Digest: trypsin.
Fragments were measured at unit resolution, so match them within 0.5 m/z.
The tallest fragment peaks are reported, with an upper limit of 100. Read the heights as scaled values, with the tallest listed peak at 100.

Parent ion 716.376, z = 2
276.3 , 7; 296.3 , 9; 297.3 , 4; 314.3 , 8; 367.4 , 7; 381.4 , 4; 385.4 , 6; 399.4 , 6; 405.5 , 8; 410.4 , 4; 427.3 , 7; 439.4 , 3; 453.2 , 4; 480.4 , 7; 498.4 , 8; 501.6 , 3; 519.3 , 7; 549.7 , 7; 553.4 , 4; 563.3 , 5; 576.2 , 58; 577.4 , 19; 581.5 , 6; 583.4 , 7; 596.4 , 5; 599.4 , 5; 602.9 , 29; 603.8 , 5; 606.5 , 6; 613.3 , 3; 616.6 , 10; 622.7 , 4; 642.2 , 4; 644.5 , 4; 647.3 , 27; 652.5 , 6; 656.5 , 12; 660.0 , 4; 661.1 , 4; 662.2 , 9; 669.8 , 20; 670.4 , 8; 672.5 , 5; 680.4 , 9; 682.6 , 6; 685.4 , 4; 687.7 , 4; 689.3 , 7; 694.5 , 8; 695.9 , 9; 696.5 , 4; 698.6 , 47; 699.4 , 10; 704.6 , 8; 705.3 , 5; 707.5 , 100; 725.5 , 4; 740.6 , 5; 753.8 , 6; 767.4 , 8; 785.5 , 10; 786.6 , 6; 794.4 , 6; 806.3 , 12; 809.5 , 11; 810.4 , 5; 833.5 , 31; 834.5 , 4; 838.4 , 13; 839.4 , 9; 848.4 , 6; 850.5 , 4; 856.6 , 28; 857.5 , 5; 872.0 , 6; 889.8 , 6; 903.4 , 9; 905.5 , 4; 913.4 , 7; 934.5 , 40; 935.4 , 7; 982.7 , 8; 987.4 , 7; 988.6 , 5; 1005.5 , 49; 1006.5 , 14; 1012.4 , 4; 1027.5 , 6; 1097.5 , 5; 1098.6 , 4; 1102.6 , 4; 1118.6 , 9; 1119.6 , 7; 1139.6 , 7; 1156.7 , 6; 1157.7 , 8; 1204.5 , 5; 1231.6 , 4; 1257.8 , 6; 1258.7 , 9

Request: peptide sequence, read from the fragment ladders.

Converting the precursor at m/z 716.376 (2+) to neutral mass gives 1430.737 Da.

y ladder, starting at 19.018 for water plus a proton, read from the C-terminus:
y2 276.3: +257.3 = a gap consistent with A + W, or E + K/Q, or R + T
y3 405.5: +129.2 = E
y4 519.3: +113.8 = N
y5 576.2: +56.9 = G
y6 647.3: +71.1 = A
y? 833.5: +186.2 = a gap consistent with W, or A + D, or E + G, or S + V
y? 934.5: +101.0 = T
y? 1005.5: +71.0 = A
y? 1118.6: +113.1 = L/I
Gap between the last y ion and the whole peptide (MH+): 313.1 = residues not identified by this step

b series, reading in from the N-terminus, initial value a proton (1.007):
b? 314.3: +313.3 = residues not identified by this step
b? 427.3: +113.0 = L/I
b? 498.4: +71.1 = A
b? 599.4: +101.0 = T
b? 785.5: +186.1 = a gap consistent with W, or A + D, or E + G, or S + V
b? 856.6: +71.1 = A
b? 1027.5: +170.9 = a gap consistent with G + N
b? 1156.7: +129.2 = E
b? 1257.8: +101.1 = T
Delta mass, final b ion to full peptide (MH+ minus water): 155.9 = R

Combined: (313.3 Da)LAT(186.1 Da)AGNETR. These steps give only the mass of each gap. Read L as L or I.

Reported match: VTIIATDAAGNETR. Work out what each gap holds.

313.3 Da is VTI, whose residues add up to 313.200.
186.1 Da is DA, whose residues add up to 186.064.
Its calculated mass is 1430.737 Da, and the precursor gives 1430.737.

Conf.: almost certain, 99%
Explained peaks: y_2 276.3, y_3 405.5, y_4 519.3, y_5 576.2, y_6 647.3, y_8 833.5, y_9 934.5, y_10 1005.5, y_11 1118.6, y_12 2+ 616.6, b_3 314.3, b_4 427.3, b_5 498.4, b_6 599.4, b_8 785.5, b_9 856.6, b_11 1027.5, b_12 1156.7, b_13 1257.8, y_10-H2O 987.4, b_3-H2O 296.3, b_5-H2O 480.4, b_6-H2O 581.5, b_7-H2O 696.5, b_8-H2O 767.4, b_12-NH3 1139.6, a_4 399.4, parent-H2O 2+ 707.5, b_8 M+1 786.6, y_8 M+1 834.5, b_9 M+1 857.5, y_9 M+1 935.4, y_10 M+1 1006.5, y_11 M+1 1119.6